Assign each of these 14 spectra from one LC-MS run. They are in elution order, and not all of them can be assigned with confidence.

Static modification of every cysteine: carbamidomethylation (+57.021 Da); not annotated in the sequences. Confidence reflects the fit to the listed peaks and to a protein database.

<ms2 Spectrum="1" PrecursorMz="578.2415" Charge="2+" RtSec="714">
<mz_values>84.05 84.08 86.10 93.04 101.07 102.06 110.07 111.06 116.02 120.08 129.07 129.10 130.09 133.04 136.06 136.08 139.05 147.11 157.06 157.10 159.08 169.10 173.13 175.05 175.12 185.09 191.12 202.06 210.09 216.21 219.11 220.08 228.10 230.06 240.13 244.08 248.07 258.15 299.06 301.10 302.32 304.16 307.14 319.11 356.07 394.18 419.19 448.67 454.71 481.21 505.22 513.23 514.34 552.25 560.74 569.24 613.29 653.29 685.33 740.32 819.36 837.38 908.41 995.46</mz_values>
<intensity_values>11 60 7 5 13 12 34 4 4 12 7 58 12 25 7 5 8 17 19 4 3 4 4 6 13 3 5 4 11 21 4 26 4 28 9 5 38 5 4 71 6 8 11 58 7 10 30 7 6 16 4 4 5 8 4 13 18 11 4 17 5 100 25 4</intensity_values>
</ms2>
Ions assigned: y1+ +K at 147.11, y2+ +C at 307.14, y3+ +S at 394.18, y4+ +S at 481.21, y5+ +A at 552.25, y6+ +T at 653.29, y7+ +S at 740.32, y8+ +P at 837.38, y8++ at 419.19, y9+ +A at 908.41, y9++ at 454.71, b2+ +CS at 248.07, b3+ +A at 319.11, y1-H2O+ at 129.10, y1-NH3+ at 130.09, y8-H2O+ at 819.36, b2-H2O+ at 230.06, b3-H2O+ at 301.10, a1+ at 133.04, a2+ at 220.08, precursor-H2O++ at 569.24, internal PS-CO at 157.10, internal SA at 159.08, internal AP at 169.10, internal PS at 185.09, immonium K-NH3 at 84.08
Peptide: CSAPSTASSCK
Probability: 0.99
Lower-ranked matches: none

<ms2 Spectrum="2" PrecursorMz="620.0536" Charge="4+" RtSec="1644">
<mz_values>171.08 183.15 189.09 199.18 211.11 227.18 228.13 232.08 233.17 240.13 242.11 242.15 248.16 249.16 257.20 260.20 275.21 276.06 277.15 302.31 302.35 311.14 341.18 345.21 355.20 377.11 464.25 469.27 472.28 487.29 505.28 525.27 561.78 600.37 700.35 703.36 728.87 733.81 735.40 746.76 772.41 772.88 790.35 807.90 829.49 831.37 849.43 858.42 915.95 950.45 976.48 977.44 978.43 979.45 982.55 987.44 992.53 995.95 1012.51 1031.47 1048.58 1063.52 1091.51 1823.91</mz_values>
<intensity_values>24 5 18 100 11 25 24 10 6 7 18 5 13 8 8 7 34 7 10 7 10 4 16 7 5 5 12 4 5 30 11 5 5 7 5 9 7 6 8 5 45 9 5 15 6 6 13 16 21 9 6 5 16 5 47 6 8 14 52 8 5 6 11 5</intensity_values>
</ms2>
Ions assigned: y2+ +KK at 275.21, y4+ +PD at 487.29, y5+ +L at 600.37, y12++ at 700.35, y13++ +G at 728.87, y15++ +AS at 807.90, y16++ +T at 858.42, y17++ +D at 915.95, y18++ +C at 995.95, y19++ +A at 1031.47, b2+ +II at 227.18, y2-H2O+ at 257.20, y4-H2O+ at 469.27, y16-H2O++ at 849.43, y18-NH3++ at 987.44, a2+ at 199.18, internal PDK at 341.18, internal CDT at 377.11
Peptide: IISTACDTASGSHGAHFYLPDKK with an M+1 precursor
Probability: 0.99
Lower-ranked matches: none

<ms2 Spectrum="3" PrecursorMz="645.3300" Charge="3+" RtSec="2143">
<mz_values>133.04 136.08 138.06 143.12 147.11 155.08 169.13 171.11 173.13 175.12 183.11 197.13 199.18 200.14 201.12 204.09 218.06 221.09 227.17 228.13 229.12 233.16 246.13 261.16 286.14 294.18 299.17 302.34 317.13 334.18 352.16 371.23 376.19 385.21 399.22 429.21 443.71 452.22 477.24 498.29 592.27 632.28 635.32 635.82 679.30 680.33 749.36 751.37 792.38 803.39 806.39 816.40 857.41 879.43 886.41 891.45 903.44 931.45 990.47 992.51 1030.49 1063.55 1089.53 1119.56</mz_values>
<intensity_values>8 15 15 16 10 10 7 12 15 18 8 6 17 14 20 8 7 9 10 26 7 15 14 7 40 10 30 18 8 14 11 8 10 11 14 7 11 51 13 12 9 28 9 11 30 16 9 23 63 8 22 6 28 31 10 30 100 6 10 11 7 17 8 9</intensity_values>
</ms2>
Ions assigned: y1+ +R at 175.12, y5+ at 635.32, y6+ +N at 749.36, y7+ +G at 806.39, y8+ +P at 903.44, y8++ at 452.22, b2+ +LL at 227.17, b9+ at 931.45, y8-NH3+ at 886.41, y8-NH3++ at 443.71, a2+ at 199.18, internal GVC at 317.13, immonium C(cam) at 133.04
Peptide: LLETTGVCGVPGNGFQQR with an M+1 precursor
Probability: 0.90
Lower-ranked matches: none
Protein match: Putative Alanine aminotransferase (QR46_2475, A0A132NU12)

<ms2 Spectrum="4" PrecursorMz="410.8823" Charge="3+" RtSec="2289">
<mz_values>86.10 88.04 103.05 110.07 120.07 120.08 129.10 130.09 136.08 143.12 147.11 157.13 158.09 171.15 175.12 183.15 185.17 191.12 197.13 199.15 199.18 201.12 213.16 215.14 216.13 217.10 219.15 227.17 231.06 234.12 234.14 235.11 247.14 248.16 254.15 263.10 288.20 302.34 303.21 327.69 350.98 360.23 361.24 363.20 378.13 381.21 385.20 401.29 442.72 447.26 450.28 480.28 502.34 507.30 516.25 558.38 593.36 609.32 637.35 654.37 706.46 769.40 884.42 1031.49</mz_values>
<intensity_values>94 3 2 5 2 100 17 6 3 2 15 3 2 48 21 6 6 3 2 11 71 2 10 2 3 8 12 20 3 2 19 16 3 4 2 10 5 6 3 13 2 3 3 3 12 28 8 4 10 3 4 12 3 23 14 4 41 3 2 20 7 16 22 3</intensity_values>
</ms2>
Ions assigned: y1+ +R at 175.12, y2+ +K at 303.21, y3+ +F at 450.28, y4+ +G at 507.30, y4++ at 254.15, y5+ +F at 654.37, y5++ at 327.69, y6+ +D at 769.40, y6++ at 385.20, y7+ +D at 884.42, y7++ at 442.72, y8+ +F at 1031.49, y8++ at 516.25, y1-NH3+ at 158.09, y5-NH3+ at 637.35, a2+ at 171.15, internal FDD at 378.13, immonium D at 88.04, immonium F at 120.08
Peptide: VVFDDFGFKR with an M+1 precursor
Probability: 0.99
Lower-ranked matches: none

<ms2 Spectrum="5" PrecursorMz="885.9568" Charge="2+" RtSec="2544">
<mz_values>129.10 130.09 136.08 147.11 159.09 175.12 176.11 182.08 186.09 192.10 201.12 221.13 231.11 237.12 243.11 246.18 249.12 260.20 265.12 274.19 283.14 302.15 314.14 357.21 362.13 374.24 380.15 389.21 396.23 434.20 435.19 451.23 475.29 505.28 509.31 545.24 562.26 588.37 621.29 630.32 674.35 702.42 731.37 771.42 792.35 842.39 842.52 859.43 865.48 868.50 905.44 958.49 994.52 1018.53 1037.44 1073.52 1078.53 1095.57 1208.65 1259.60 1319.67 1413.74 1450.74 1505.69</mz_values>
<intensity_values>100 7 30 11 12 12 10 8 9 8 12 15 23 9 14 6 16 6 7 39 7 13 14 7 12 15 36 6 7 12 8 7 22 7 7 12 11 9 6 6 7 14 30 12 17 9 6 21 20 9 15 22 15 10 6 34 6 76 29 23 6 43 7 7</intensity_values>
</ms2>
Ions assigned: y1+ +K at 147.11, y2+ +L at 260.20, y3+ +N at 374.24, y4+ +T at 475.29, y5+ +L at 588.37, y6+ +N at 702.42, y7+ +Y at 865.48, y8+ +E at 994.52, y9+ +T at 1095.57, y10+ +I at 1208.65, y12+ +NQ at 1450.74, b2+ +FT at 249.12, b4+ +AN at 434.20, b5+ +Q at 562.26, b8+ +ITE at 905.44, y1-H2O+ at 129.10, y1-NH3+ at 130.09, y3-NH3+ at 357.21, y9-NH3+ at 1078.53, b2-H2O+ at 231.11, b3-H2O+ at 302.15, b5-NH3+ at 545.24, a2+ at 221.13, internal ANQ at 314.14, immonium Y at 136.08
Peptide: FTANQITEYNLTNLK with an M+1 precursor
Probability: 0.99
Lower-ranked matches: none
Protein match: Pyruvate kinase (QR46_0195, A0A132P076)

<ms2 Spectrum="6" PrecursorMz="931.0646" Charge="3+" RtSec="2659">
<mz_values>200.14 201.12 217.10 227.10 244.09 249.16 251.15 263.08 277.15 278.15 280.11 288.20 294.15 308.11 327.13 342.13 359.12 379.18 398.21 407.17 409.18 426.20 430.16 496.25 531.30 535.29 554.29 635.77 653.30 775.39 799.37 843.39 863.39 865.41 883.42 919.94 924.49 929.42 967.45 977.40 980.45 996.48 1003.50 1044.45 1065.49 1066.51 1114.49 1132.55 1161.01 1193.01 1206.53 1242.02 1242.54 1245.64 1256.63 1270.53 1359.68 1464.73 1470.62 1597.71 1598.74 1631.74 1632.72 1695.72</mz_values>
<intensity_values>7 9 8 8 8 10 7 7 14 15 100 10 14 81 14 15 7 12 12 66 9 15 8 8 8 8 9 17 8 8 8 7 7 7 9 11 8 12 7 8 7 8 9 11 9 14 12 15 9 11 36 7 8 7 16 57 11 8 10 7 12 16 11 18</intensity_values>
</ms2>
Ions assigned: y2+ +M[Oxidation]K at 294.15, y3+ +D at 409.18, y5+ +ML at 653.30, y7+ +FE at 929.42, y8+ +D at 1044.45, y10+ +PE at 1270.53, y10++ at 635.77, y14+ at 1695.72, b2+ +CF at 308.11, b3+ +V at 407.17, y7-CH4SO+ at 865.41, y10-CH4SO+ at 1206.53, a2+ at 280.11, a3+ at 379.18, internal AK at 200.14, internal PE at 227.10, internal NE at 244.09, internal PDN at 327.13, internal PED at 342.13, internal NED at 359.12, internal PDNV at 426.20, internal NEDA at 430.16
Peptide: CFVMNEDAKPDNVPEDFEMLDM[Oxidation]K with an M+1 precursor
Probability: 0.75
Lower-ranked matches: CFVMN[Deamidated]EDAKPDNVPEDFEMLDM[Oxidation]K, 0.10; another sequence or form, 0.15

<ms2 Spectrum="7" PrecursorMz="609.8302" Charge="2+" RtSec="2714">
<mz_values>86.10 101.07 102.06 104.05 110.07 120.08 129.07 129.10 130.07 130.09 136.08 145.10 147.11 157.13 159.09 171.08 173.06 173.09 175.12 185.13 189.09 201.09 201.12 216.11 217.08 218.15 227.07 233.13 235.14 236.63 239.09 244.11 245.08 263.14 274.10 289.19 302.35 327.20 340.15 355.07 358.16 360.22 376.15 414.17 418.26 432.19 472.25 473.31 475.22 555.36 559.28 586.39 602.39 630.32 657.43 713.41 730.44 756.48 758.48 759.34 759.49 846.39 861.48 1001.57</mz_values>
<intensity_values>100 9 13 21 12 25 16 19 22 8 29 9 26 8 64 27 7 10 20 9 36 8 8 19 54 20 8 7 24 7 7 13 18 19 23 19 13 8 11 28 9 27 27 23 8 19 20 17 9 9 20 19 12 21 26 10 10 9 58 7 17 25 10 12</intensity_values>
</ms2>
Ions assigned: y1+ +K at 147.11, y2+ +A at 218.15, y3+ +A at 289.19, y4+ +A at 360.22, y5+ +I at 473.31, y6+ +L at 586.39, y7+ +A at 657.43, y8+ +T at 758.48, y10+ +GW at 1001.57, b2+ +TD at 217.08, b3+ +G at 274.10, y1-H2O+ at 129.10, y1-NH3+ at 130.09, y2-NH3+ at 201.12, a2+ at 189.09, internal TA-CO at 145.10, internal AL-CO at 157.13, internal DG at 173.06, internal TA at 173.09, internal AL at 185.13, internal GW-CO at 216.11, internal GW at 244.11, internal IAAA at 327.20, immonium L/I at 86.10, immonium W at 159.09
Peptide: TDGWTALIAAAK with an M+1 precursor
Probability: 0.99
Lower-ranked matches: none

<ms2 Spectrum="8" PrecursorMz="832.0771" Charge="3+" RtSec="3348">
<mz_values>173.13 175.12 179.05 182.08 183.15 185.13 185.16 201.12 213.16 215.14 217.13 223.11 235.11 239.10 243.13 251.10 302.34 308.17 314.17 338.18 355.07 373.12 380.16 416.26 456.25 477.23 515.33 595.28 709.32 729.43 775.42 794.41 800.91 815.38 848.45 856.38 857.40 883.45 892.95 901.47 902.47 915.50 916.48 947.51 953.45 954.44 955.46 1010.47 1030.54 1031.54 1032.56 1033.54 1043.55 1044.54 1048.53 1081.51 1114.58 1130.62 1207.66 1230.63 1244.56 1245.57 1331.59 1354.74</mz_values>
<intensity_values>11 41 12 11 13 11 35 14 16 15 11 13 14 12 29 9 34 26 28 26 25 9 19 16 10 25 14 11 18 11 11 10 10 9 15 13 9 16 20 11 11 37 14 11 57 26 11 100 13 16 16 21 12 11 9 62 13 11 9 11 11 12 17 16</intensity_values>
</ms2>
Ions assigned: y1+ +R at 175.12, y2+ +Y at 338.18, y4+ +QE at 595.28, y5+ +N at 709.32, y6+ +F at 856.38, y7+ +P at 953.45, y7++ at 477.23, y8+ +G at 1010.47, y9+ +A at 1081.51, y10+ +Y at 1244.56, y11+ +S at 1331.59, b2+ +LV at 213.16, b5+ +GDA at 456.25, b10+ at 901.47, b11+ +F at 1048.53, b10-H2O+ at 883.45, b11-H2O+ at 1030.54, b13-H2O+ at 1230.63, a2+ at 185.16, internal SL-CO at 173.13, internal SL at 201.12, internal SY-CO at 223.11, internal YA at 235.11, internal SY at 251.10, b10+ M+1 at 902.47, b11-H2O+ M+1 at 1031.54
Peptide: LVGDASLSSAFLSYAGPFNQEYR with an M+2 precursor
Probability: 0.99
Lower-ranked matches: none
Protein match: Dynein heavy chain/ gamma chain/ flagellar outer arm (QR46_1242, A0A132NXF1)

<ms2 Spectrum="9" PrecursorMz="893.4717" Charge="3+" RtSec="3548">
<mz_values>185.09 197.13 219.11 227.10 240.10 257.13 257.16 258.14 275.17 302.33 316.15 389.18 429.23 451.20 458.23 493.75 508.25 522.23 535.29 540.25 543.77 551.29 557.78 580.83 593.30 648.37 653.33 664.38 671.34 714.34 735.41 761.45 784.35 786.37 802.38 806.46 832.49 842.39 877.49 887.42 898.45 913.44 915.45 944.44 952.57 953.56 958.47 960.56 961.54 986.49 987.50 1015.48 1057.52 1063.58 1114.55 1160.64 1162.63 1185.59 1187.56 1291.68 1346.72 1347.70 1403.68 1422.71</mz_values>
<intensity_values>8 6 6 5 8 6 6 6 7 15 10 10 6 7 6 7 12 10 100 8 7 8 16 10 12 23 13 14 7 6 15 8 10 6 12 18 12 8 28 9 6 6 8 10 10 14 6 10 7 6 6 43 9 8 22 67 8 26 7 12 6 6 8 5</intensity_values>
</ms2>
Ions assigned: y2+ +QK at 275.17, y4+ +PY at 535.29, y5+ +L at 648.37, y6+ +L at 761.45, y7+ +A at 832.49, b6+ at 671.34, y2-H2O+ at 257.16, y2-NH3+ at 258.14, b2-H2O+ at 240.10, b6-H2O+ at 653.33, b8-H2O+ at 913.44, internal AGAG at 257.13, internal PYQ at 389.18
Peptide: EQQTALM[Oxidation]LAAGAGATDAVQALLPYQK with an M+3 precursor
Probability: 0.85
Lower-ranked matches: another sequence or form, 0.15
Protein match: Axoneme-associated protein GASP-180 (QR46_2107, A0A132NUY5)

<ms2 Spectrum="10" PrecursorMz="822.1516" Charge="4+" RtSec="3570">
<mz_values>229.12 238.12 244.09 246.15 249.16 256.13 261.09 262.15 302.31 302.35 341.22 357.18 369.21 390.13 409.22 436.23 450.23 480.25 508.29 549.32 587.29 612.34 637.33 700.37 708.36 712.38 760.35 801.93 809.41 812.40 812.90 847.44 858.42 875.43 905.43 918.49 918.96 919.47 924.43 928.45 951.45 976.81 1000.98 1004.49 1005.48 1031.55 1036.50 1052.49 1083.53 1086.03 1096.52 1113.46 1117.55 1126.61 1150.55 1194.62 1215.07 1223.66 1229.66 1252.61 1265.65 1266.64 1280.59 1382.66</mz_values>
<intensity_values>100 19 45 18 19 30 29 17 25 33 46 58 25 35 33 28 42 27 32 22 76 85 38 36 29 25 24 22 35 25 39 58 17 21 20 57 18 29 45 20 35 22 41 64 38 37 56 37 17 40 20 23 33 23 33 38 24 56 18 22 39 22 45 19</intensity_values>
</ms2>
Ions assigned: y4+ at 450.23, y5+ +H at 587.29, y6+ +L at 700.37, y7+ +F at 847.44, y8+ +A at 918.49, y9+ +L at 1031.55, y10+ +Y at 1194.62, y11+ +A at 1265.65, y16++ at 951.45, y17++ +V at 1000.98, y18++ +A at 1036.50, y19++ +V at 1086.03, y20++ +E at 1150.55, y21++ +E at 1215.07, y22++ +M at 1280.59, y26+++ at 976.81, b2+ +ID at 229.12, b3+ +Q at 357.18, b7-NH3+ at 708.36, internal PTG-H2O at 238.12, internal PTG at 256.13
Peptide: IDQPTGIMEEVAVDDYDKAYLAFLHSSTR with an M+1 precursor
Probability: 0.99
Lower-ranked matches: none

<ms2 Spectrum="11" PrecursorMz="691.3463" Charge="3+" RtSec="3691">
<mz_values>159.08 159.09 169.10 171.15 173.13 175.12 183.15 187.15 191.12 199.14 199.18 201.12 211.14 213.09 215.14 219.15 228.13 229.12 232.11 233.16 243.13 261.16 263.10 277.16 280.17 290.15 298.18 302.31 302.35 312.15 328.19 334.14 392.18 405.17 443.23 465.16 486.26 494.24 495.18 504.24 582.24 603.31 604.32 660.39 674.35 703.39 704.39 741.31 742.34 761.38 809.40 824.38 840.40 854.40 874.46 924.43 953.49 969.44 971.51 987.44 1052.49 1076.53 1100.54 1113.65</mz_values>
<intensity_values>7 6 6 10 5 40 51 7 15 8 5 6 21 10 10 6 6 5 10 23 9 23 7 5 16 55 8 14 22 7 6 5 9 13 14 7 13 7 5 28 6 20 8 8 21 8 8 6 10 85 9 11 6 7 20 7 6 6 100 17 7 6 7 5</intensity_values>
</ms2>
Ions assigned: y1+ +R at 175.12, y2+ +D at 290.15, y3+ +D at 405.17, y4+ +V at 504.24, y5+ +V at 603.31, y6+ +A at 674.35, y7+ +S at 761.38, y8+ +I at 874.46, y9+ +P at 971.51, y9++ at 486.26, b2+ +LF at 261.16, b7+ at 824.38, b8+ +Y at 987.44, b9+ +L at 1100.54, y9-H2O+ at 953.49, b8-H2O+ at 969.44, a2+ at 233.16, internal SA at 159.08, internal VV-CO at 171.15, internal IS-CO at 173.13, internal LP-CO at 183.15, internal VV at 199.14, internal IS at 201.12, internal LP at 211.14, internal FD at 263.10, internal YL at 277.16, internal PIS-H2O at 280.17, internal PIS at 298.18, internal DYL at 392.18, internal DSFD at 465.16
Peptide: LFVDSFDYLPISAVVDDR with an M+1 precursor
Probability: 0.90
Lower-ranked matches: none

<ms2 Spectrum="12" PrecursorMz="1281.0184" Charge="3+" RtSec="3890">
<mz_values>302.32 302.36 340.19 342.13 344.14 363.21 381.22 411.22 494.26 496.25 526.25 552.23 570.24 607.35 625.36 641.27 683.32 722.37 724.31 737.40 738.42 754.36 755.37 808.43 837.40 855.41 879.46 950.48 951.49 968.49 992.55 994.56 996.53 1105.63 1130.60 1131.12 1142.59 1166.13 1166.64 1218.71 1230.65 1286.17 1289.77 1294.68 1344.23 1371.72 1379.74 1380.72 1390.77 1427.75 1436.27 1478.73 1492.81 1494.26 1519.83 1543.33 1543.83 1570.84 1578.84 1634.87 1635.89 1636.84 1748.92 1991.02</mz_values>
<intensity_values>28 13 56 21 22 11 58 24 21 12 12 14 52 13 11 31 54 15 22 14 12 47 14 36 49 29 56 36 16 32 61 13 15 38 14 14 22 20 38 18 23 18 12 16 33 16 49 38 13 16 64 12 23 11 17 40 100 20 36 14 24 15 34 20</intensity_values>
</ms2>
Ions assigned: y3+ +HPK at 381.22, y4+ +D at 496.25, y6+ +QL at 737.40, y7+ +A at 808.43, y8+ +A at 879.46, y9+ +I at 992.55, y10+ +I at 1105.63, y11+ +L at 1218.71, y12+ +A at 1289.77, y14+ +ET at 1519.83, y15+ +D at 1634.87, y16+ +N at 1748.92, y18+ +NK at 1991.02, y21++ +GLV at 1130.60, y22++ +A at 1166.13, y23++ +E at 1230.65, y24++ +Q at 1294.68, y25++ +V at 1344.23, y27++ +LA at 1436.27, y28++ +I at 1492.81, y29++ +T at 1543.33, y30++ +A at 1578.84, b3+ +IDD at 344.14, b5+ +PE at 570.24, b6+ +L at 683.32, b7+ +A at 754.36, b8+ +T at 855.41, b9+ +I at 968.49, b13+ at 1379.74, b16+ +EAG at 1636.84, y3-H2O+ at 363.21, y24-NH3++ at 1286.17, y27-NH3++ at 1427.75, b5-H2O+ at 552.23, b8-H2O+ at 837.40, b9-H2O+ at 950.48, internal PEL at 340.19, internal DPE at 342.13, internal PELA at 411.22, y22++ M+1 at 1166.64, y29++ M+1 at 1543.83, y15+ M+1 at 1635.89
Peptide: IDDPELATILAVQEAGLVNKNDETALIIAAQLDHPK with an M+2 precursor
Probability: 0.99
Lower-ranked matches: none

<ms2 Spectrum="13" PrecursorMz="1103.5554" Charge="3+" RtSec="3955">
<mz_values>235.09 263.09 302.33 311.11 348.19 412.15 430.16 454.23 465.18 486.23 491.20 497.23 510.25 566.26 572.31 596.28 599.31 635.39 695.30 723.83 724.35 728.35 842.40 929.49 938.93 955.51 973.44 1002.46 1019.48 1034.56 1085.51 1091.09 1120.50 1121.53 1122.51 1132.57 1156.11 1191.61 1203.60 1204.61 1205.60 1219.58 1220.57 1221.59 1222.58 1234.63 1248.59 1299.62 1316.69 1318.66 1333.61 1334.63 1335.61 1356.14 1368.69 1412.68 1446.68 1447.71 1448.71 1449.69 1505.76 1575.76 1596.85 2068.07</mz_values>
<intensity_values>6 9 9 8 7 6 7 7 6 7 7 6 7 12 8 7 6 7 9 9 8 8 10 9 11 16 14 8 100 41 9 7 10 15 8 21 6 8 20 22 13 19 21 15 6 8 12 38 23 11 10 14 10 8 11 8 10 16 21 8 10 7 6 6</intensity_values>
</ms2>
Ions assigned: y5+ at 635.39, y12+ at 1368.69, y13+ +H at 1505.76, y17++ at 929.49, y19+ +PI at 2068.07, y19++ at 1034.56, y20++ +I at 1091.09, y23++ +SAE at 1234.63, b2+ +MM at 263.09, b4+ +ID at 491.20, a2+ at 235.09
Peptide: MMIDWYSAEIPIGPVVHGYLTPSDIFISR with an M+1 precursor
Probability: 0.90
Lower-ranked matches: none

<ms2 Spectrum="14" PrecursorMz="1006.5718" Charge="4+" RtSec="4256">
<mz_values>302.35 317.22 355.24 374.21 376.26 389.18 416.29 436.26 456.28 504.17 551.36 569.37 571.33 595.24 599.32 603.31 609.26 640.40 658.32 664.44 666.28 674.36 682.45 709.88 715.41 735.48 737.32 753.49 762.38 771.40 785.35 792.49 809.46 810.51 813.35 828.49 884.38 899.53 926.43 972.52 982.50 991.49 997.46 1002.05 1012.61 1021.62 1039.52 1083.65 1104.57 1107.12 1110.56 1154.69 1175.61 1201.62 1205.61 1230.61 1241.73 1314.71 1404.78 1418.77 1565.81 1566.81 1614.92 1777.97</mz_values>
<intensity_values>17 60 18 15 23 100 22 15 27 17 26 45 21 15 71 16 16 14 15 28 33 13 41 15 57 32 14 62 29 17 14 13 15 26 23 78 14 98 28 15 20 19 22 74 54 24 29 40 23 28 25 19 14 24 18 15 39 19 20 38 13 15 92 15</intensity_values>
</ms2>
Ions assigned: y3+ +AVK at 317.22, y4+ +V at 416.29, y7+ +NNA at 715.41, y8+ +L at 828.49, b18+ at 1777.97
Peptide: TVLQLLAGPNPGDGAFLLPIPQYPLYSAAITLNNAVAVK with an M+3 precursor
Probability: 0.50
Lower-ranked matches: another sequence or form, 0.50

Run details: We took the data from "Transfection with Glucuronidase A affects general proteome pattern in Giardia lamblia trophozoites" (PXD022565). The sample material stems from Giardia duodenalis assemblage B. Proteolysis: trypsin. Instrument used: Q Exactive HF. Fragmentation used: HCD.